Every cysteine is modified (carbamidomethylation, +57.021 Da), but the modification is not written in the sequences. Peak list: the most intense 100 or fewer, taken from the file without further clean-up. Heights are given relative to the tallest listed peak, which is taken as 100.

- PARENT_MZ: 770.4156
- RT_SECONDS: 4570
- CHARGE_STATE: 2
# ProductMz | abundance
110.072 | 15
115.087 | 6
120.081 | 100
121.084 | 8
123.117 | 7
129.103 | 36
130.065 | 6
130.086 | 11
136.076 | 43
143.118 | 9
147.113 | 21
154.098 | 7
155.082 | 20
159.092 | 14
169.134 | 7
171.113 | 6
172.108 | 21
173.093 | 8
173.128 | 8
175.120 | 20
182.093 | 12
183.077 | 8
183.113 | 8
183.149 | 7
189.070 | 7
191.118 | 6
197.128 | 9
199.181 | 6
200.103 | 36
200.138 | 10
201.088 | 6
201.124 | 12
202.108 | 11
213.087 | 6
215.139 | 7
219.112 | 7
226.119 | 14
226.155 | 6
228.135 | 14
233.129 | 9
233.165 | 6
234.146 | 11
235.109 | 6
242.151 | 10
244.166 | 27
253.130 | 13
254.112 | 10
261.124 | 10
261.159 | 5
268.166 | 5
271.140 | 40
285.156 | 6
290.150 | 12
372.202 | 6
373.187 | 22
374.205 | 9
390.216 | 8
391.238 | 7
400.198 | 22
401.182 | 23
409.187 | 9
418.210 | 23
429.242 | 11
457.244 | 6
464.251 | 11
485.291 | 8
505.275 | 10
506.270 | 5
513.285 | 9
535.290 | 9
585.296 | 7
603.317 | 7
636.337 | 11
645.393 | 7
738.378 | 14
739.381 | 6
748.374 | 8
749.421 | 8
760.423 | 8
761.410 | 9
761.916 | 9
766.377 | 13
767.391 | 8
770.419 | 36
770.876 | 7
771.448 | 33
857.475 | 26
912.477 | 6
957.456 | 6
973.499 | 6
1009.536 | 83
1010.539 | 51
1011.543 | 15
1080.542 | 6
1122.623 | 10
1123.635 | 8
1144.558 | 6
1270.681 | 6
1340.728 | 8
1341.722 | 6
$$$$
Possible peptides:
  QAAFIPYLTAGYPK: near certain, 99%
Modified residues: none
Elemental formula: C75H110N16O19
Precursor mass error: +2.2 ppm
Bond coverage: 11 of 13
Protein: Tryptophan synthase (Esi_0036_0051, D8LLB1)
Residues: 75-88
Organism: Ectocarpus siliculosus
Measured neutral mass: 1538.817 Da
Order not shown by the fragments: Q1-A2, G11-Y12
Fragment assignments: 120.081 = imm F | 1009.536 = y9 | 1010.539 = y9 isotope | 136.076 = imm Y | 271.140 = b3 | 770.419 = p^2 | 129.103 = y1-H2O | 200.103 = b2 | 244.166 = y2 | 418.210 = b4 | 401.182 = b4-NH3 | 400.198 = b4-H2O | 172.108 = a2 | 147.113 = y1 | 155.082 = int(TA-H2O) | 1011.543 = y9 2nd isotope | 253.130 = b3-H2O | 290.150 = int(AAF) | 182.093 = b2-H2O | 130.086 = y1-NH3 | 636.337 = y6 | 464.251 = y4 | 254.112 = b3-NH3 | 505.275 = y9^2 | 1122.623 = y10 | 261.124 = int(PY) | 761.916 = p-H2O^2 isotope | 197.128 = int(LT-H2O) | 513.285 = b5-H2O | 761.410 = p-H2O^2 | 374.205 = int(IPY) | 233.129 = int(PY-CO) | 535.290 = y5 | 183.077 = b2-NH3 | 121.084 = imm F isotope | 390.216 = a4 | 749.421 = y7 | 173.093 = int(TA) | 1340.728 = y12 | 1123.635 = y10 isotope | 219.112 = int(AF) | 603.317 = int(PYLTAG) | 215.139 = int(LT) | 233.165 = int(FI-CO) | 1341.722 = y12 isotope | 912.477 = y8 | 191.118 = int(AF-CO) | 226.155 = y2-H2O | 261.159 = int(FI)

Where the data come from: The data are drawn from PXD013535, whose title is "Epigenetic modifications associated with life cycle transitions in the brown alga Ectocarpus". The sample under study is from Ectocarpus siliculosus. The protein sample was treated with trypsin for digestion. Instrument used: Q Exactive HF-X. Fragmentation used: HCD.